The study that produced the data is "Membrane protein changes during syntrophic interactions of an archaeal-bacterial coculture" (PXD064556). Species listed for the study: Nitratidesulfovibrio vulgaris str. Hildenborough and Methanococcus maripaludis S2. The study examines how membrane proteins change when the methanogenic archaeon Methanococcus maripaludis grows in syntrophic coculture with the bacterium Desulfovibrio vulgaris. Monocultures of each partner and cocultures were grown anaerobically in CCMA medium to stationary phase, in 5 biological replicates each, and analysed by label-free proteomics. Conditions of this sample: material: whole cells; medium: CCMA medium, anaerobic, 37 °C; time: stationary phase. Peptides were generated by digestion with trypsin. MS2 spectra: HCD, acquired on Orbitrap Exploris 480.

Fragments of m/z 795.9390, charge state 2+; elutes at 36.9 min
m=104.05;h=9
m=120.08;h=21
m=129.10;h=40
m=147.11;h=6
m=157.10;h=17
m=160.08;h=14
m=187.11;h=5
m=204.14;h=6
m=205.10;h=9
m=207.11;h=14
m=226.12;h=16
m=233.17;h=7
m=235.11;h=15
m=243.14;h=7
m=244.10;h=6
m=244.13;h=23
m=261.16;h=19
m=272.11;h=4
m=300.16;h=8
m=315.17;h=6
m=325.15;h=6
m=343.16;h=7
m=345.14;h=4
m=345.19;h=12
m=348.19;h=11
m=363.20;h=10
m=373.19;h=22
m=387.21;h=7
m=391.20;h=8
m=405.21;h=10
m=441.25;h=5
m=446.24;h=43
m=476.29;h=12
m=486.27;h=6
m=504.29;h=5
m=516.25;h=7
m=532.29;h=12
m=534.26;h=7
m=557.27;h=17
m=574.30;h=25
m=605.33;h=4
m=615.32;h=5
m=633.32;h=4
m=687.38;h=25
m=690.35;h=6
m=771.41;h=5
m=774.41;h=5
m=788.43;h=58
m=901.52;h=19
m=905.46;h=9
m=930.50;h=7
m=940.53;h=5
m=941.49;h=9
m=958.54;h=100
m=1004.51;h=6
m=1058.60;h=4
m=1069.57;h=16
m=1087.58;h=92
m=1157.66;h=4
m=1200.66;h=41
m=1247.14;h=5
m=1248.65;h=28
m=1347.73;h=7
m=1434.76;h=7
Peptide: GVSFLEGLTLQGQNK, 90%
Chemical formula: C70H115N19O23
Theoretical neutral mass: 1589.8413 Da
Precursor error: +13.9 ppm
Explained intensity: 77%
Bonds covered: 12 of 14
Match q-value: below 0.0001
Protein: biotin carboxylase (DVU_2226, Q729X1)
Position in protein: 435-449
Protein's organism: Nitratidesulfovibrio vulgaris
Measured neutral mass: 1589.863 Da
Residues the ladder does not order: G1-V2, G12-Q13
Marked peaks:
147.11  y1
261.16  y2
446.24  y4
574.30  y5
687.38  y6
788.43  y7
901.52  y8
958.54  y9
1087.58  y10
1200.66  y11
1347.73  y12
1434.76  y13
157.10  b2
244.13  b3
391.20  b4
504.29  b5
690.35  b7
557.27  y5-NH3
771.41  y7-NH3
940.53  y9-H2O
1069.57  y10-H2O
226.12  b3-H2O
373.19  b4-H2O
486.27  b5-H2O
615.32  b6-H2O
129.10  a2
363.20  a4
476.29  a5
187.11  internal-VS
207.11  internal-SF-CO
235.11  internal-SF
243.14  internal-LE
300.16  internal-LEG
348.19  internal-SFL
120.08  imm(F)
Looks chimeric with: GPSTPFVMELPPYR (2+, m/z 795.91): b4 343.16, y4 532.29, y7 905.46, y10 1248.65